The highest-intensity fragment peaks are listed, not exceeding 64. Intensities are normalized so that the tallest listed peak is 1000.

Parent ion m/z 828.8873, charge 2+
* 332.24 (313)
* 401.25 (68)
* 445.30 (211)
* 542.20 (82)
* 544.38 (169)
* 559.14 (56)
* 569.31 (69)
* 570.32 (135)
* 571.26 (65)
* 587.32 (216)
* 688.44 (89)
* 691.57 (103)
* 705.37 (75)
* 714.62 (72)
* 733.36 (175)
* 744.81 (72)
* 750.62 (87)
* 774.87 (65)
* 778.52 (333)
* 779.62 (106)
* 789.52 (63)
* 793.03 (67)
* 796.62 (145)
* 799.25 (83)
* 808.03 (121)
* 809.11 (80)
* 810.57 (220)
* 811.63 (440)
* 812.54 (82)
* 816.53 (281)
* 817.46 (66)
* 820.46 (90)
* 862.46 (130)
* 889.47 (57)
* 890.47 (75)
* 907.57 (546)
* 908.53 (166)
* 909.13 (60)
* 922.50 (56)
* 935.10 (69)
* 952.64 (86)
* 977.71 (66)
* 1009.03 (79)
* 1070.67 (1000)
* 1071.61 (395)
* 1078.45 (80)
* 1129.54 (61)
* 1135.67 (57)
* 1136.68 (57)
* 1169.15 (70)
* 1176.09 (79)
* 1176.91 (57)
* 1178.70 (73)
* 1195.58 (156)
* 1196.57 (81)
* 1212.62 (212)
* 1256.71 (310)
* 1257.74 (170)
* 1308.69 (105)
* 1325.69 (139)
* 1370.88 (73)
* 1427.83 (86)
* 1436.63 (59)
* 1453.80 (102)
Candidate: NDGNWYESFVIGAGK
Estimated confidence: 99%
Mods: none
Molecular formula: C75H105N19O24
Calculated mass: 1655.7580 Da
Intensity explained: 65%
Cleavages seen: 11 of 14
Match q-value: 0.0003
Protein match: Cell shape-determining protein MreC (mreC, A0AAX3GW41)
Location: 140-154
Fragment matches: y4 332.24; b4 401.25; y5 445.30; y6 544.38; b5-18 569.31; b5-17 570.32; b5-17 13C 571.26; b5 587.32; y7 691.57; y13(2+) 714.62; b6-17 733.36; y8 778.52; y8 13C 779.62; b7-17 862.46; y9-18 889.47; y9-17 890.47; y9 907.57; y9 13C 908.53; y10 1070.67; y10 13C 1071.61; b10-17 1195.58; b10-17 13C 1196.57; b10 1212.62; y11 1256.71; y11 13C 1257.74; b11-17 1308.69; b11 1325.69; y12 1370.88; y13 1427.83; b13-17 1436.63; b13 1453.80

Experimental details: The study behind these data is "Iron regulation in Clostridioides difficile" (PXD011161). This sample is of Clostridioides difficile 050-P50-2011 origin. The study examines how Clostridioides difficile adapts to iron limitation and what role the ferric uptake regulator Fur plays, using transcriptomics, proteomics and metabolomics. Wild type and a fur mutant were grown in minimal medium with low (0.2 µM) or high (15 µM) iron and harvested in exponential phase. Sample conditions: material: cells (cytoplasmic proteome); genotype: wild type; treatment: high iron; dose: 15 µM iron; time: exponential growth phase; medium: Clostridium difficile minimal medium (CDMM). The peptides come from proteins digested with trypsin. Acquisition: CID on LTQ Orbitrap Elite. Low-resolution MS/MS; allow 0.5 m/z on fragment masses.